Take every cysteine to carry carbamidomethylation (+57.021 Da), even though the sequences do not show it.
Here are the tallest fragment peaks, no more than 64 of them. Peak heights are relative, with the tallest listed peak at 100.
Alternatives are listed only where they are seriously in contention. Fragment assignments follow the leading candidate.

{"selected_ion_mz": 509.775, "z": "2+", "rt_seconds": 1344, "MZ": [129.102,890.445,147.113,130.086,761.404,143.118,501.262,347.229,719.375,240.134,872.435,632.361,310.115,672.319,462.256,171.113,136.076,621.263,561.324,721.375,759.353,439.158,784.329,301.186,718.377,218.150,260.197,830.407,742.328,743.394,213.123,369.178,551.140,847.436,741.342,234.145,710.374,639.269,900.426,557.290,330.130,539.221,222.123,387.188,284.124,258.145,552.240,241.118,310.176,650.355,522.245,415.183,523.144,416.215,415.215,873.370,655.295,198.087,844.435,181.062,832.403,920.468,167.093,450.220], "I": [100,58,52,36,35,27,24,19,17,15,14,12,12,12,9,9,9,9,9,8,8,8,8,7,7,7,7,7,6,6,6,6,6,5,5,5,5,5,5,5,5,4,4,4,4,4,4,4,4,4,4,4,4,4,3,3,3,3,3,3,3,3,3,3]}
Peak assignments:
mz,ion
129.102,y1-H2O+
130.086,y1-NH3+
143.118,AV-CO internal
147.113,y1+
171.113,AV internal
240.134,b2-H2O+
241.118,b2-NH3+
258.145,b2+
260.197,y2+
330.130,EEA internal
347.229,y3+
369.178,b3-H2O+
387.188,b3+
415.183,EAVD internal
462.256,y4+
501.262,precursor-NH3++
557.290,b5+
561.324,y5+
632.361,y6+
655.295,b6-NH3+
672.319,b6+
741.342,b7-H2O+
742.328,b7-NH3+
743.394,y7-H2O+
759.353,b7+
761.404,y7+
844.435,a8+
872.435,b8+
890.445,y8+
Possible peptides:
1) KEEAVDSIK: 99%
Modified residues: none; Molecular formula: C43H75N11O17; Theoretical neutral mass: 1017.5342 Da; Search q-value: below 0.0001; Source protein: [histone H3]-lysine(4) N-trimethyltransferase (LOC113503142, A0A7E5WK94); Species: Trichoplusia ni; Order taken from the database: none

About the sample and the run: The analysed material came from Trichoplusia ni. The sample: strain: High Five cells; material: purified recombinant human UBR4/KCMF1/CALM1 complex with copurified insect proteins; extract: HisTrap affinity and size-exclusion purification. The digestion used trypsin. These are HCD spectra acquired on Orbitrap Exploris 480.